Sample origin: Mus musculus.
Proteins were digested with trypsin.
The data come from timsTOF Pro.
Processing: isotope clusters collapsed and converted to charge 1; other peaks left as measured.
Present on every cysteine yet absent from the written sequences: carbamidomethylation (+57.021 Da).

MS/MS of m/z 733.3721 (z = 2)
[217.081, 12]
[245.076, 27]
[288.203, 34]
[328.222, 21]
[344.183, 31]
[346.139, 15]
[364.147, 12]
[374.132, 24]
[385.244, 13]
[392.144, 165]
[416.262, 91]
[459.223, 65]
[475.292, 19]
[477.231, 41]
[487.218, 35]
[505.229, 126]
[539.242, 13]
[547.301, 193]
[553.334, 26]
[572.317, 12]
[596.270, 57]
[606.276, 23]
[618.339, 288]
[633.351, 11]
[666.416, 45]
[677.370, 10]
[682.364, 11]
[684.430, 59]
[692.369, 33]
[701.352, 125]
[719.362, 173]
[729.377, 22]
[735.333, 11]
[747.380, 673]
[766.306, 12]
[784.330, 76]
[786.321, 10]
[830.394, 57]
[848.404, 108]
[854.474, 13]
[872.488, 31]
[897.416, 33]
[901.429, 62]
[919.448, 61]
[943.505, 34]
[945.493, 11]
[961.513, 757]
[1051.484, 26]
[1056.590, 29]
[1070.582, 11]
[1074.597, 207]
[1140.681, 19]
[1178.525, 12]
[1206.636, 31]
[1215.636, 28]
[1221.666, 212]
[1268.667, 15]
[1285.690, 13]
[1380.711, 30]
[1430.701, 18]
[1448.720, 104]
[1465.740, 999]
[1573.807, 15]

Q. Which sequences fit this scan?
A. EDFIK[+86.0368]EAMQIR - 90%

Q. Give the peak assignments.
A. 217.081 [a2]; 245.076 [b2]; 288.203 [y2]; 328.222 [int(IK[+86.0368])]; 344.183 [int(K[+86.0368]E)]; 364.147 [a3]; 374.132 [b3-H2O]; 392.144 [b3]; 416.262 [y3]; 475.292 [int(FIK[+86.0368])]; 477.231 [a4]; 487.218 [b4-H2O]; 505.229 [b4]; 547.301 [y4]; 618.339 [y5]; 701.352 [b5-H2O]; 719.362 [b5]; 729.377 [y6-H2O]; 747.380 [y6]; 830.394 [b6-H2O]; 848.404 [b6]; 901.429 [b7-H2O]; 919.448 [b7]; 943.505 [y7-H2O]; 961.513 [y7]; 1056.590 [y8-H2O]; 1074.597 [y8]; 1221.666 [y9]; 1465.740 [precursor]

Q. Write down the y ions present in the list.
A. y2, y3, y4, y5, y6, y7, y8 and y9.

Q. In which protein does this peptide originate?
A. Dehydrogenase/reductase SDR family member 4 (Dhrs4, Q99LB2), residues 231 to 241.

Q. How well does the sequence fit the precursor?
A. Using the theoretical m/z of 733.3714, one obtains an error of +0.9 ppm.